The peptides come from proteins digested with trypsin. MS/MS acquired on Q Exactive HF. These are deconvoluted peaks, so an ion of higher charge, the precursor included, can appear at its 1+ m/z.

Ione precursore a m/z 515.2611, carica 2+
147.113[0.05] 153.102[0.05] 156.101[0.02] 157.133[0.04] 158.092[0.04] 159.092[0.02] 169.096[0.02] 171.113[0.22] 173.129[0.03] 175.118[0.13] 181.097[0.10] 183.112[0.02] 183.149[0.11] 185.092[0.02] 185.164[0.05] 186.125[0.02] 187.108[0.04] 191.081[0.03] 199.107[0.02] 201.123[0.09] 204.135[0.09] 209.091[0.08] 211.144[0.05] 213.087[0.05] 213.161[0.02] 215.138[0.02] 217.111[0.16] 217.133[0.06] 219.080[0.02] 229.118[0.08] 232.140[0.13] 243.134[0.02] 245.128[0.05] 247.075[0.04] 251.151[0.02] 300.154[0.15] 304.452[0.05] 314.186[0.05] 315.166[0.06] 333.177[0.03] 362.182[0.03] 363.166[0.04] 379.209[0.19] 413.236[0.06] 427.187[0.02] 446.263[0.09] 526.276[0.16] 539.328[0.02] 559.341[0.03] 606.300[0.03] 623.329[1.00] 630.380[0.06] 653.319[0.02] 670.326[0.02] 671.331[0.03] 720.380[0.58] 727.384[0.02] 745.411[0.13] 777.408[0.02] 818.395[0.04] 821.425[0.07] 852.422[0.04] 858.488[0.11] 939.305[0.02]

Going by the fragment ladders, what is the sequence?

With m/z 515.2611 and charge 2+, the precursor has a neutral mass of 1028.508 Da.

With water plus a proton (19.018) as the starting point, the y ladder from the C-terminus reads:
y1 175.118: +156.100 = R
y2 232.140: +57.022 = G
y3 379.209: +147.069 = F
y4 526.276: +147.067 = F
y5 623.329: +97.053 = P
y6 720.380: +97.051 = P
y7 821.425: +101.045 = T
Last y ion to whole peptide (MH+): 208.09 = perhaps A + H (order unknown)

Partial sequence: [gap 208.09]TPPFFGR.

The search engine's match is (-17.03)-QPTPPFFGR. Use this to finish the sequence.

208.09: (-17.03)-QP, 208.085 by calculation
Total: 1028.508 Da calculated, 1028.508 Da from the precursor.

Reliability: 99%
Annotated peaks: y(1) (175.118); y(2) (232.140); y(3) (379.209); y(4) (526.276); y(5) (623.329); y(6) (720.380); y(7) (821.425); b(2) (209.091); y(1)-NH3 (158.092); y(3)-NH3 (362.182); y(5)-NH3 (606.300); b(2)-H2O (191.081); a(2) (181.097); PT-CO internal (171.113); PT internal (199.107); PF-CO internal (217.133); PF internal (245.128)